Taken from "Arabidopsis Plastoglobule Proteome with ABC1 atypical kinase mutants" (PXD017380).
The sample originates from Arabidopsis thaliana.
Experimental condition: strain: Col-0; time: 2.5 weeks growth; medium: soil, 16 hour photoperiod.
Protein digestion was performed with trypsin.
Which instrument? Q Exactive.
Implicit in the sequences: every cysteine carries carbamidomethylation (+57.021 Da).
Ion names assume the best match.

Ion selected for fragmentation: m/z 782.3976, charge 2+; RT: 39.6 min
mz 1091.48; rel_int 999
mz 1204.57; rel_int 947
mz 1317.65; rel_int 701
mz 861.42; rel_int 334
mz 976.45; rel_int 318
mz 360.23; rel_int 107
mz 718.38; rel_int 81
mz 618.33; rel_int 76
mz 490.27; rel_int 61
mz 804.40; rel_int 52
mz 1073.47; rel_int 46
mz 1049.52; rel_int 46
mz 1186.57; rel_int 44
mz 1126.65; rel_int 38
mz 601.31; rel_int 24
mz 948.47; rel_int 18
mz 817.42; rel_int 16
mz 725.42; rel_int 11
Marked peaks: 618.33 y5, 804.40 y6, 861.42 y7, 976.45 y8, 1091.48 y9, 1204.57 y10, 1317.65 y11, 360.23 b3, 1073.47 y9-H2O
Candidates:
* FVIIDDGWQSVER (almost certain, 99%)
Modified residues: none
Molecular formula: C71H106N18O22
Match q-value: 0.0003
Residues the ladder does not order: F1-V2, Q9-R13